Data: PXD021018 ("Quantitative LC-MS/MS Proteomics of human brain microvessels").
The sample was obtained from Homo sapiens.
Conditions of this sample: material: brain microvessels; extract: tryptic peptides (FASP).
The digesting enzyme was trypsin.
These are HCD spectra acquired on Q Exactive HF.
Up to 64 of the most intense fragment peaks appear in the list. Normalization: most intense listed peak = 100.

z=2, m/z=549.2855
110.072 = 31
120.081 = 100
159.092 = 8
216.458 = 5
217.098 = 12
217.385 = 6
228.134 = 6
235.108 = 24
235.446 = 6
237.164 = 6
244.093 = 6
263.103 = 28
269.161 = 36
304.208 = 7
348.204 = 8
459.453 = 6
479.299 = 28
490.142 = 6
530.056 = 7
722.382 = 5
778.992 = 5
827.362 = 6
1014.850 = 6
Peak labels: 269.161 is y2 | 479.299 is y4 | 722.382 is y6 | 263.103 is b2 | 235.108 is a2 | 228.134 is internal LN | 244.093 is internal NE | 348.204 is internal PLH | 110.072 is imm(H) | 120.081 is imm(F)
Best hit: FDLNEPLHL
ID confidence: very high
PTMs: none
Formula: C51H76N12O15
Calculated monoisotopic mass: 1096.5553 Da
Matched intensity: 76%
Bonds covered: 4 of 8
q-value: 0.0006
Protein match: Ubiquitin-like modifier-activating enzyme 6 (UBA6, A0AVT1)
Residues: 747-755
Taxon: Homo sapiens
Specificity: one end was not made by the enzyme
Residues the ladder does not order: F1-D2, N4-E5, P6-L7, H8-L9